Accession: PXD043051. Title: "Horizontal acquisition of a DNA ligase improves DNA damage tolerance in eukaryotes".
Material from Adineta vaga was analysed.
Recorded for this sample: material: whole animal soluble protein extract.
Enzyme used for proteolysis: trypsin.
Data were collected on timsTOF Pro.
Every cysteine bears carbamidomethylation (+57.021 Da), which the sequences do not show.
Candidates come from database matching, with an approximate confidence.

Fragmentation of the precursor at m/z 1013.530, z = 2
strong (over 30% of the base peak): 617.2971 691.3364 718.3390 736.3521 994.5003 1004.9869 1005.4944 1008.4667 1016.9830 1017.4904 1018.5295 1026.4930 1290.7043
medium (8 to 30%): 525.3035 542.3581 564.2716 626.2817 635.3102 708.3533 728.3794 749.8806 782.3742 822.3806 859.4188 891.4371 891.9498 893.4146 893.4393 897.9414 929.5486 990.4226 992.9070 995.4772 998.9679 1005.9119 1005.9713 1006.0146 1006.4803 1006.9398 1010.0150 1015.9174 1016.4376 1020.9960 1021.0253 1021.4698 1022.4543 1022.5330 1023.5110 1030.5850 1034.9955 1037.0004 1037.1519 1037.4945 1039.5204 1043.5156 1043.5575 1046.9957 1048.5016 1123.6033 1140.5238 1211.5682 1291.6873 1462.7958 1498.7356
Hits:
1. TLEGYATPYTNVDLVTIR, very likely
Mods: none | Formula: C91H144N22O30 | Theoretical neutral mass: 2025.0419 Da | Share of listed intensity explained: 20% | Bonds covered: 6 of 17 | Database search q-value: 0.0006 | Observed mass: 2025.045 Da
Peak annotations: 564.2716 b5, 617.2971 b6-H2O, 635.3102 b6, 718.3390 b7-H2O, 736.3521 b7, 897.9414 y16-NH3^2+, 929.5486 y8, 1030.5850 y9, 1211.5682 b11, 1290.7043 y11, 1462.7958 y13